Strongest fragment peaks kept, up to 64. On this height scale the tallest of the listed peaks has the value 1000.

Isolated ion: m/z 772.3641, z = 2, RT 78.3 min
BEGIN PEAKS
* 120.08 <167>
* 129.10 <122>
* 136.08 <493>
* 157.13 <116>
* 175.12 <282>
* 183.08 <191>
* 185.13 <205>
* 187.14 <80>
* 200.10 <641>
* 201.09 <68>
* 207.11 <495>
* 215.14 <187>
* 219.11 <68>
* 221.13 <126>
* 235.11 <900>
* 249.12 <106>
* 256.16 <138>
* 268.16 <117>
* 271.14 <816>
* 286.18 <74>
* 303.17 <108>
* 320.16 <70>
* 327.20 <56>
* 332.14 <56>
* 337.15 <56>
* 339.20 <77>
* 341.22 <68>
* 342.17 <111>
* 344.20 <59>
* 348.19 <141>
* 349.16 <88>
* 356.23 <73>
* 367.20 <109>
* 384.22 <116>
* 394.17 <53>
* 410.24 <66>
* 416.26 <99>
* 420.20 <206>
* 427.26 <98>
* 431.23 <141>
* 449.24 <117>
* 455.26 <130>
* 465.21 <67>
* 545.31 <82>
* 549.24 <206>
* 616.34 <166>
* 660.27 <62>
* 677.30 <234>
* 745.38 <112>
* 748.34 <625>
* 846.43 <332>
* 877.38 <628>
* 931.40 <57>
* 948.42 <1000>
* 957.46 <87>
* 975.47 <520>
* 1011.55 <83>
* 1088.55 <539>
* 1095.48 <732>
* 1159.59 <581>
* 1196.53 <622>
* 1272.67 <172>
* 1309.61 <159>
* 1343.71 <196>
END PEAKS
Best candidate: YALTFAEAQEAC[Propionamide]R
How sure: secure
Modified residues: propionamide on C12; Elemental formula: C67H102N18O22S; Precursor error: -0.0 ppm; Protein: Neurocan core protein (NCAN, O14594); Precursor neutral mass: 1542.714 Da
Assignments: 120.08: imm. F, 136.08: imm. Y, 157.13: AL-28 internal, 175.12: y1, 183.08: AE-18 internal, 185.13: AL internal, 187.14: LT-28 internal, 201.09: AE internal, 207.11: a2, 215.14: LT internal, 219.11: FA internal, 221.13: TF-28 internal, 235.11: b2, 249.12: TF internal, 268.16: ALT-18 internal, 286.18: ALT internal, 320.16: TFA internal, 332.14: y2-17, 348.19: b3, 420.20: y3, 431.23: b4-18, 449.24: b4, 549.24: y4, 660.27: y5-17, 677.30: y5, 748.34: y6, 877.38: y7, 948.42: y8, 1095.48: y9, 1196.53: y10, 1309.61: y11
Probable second peptide in the scan: AQALAIETEAELQR (2+, m/z 771.91): 200.10: b2, 271.14: b3, 384.22: b4, 416.26: y3, 455.26: b5, 545.31: y4, 616.34: y5, 745.38: y6, 846.43: y7, 975.47: y8, 1088.55: y9, 1159.59: y10, 1272.67: y11, 1343.71: y12

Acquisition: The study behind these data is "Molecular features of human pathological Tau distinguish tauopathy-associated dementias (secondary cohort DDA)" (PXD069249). Organism: Homo sapiens. Experimental condition: material: brain tissue, Brodmann area 39; extract: sarkosyl-insoluble fraction; clinical group: corticobasal degeneration. Enzymatic digestion was performed using trypsin. The measurements used Q Exactive HF as the mass spectrometer and HCD for fragmentation.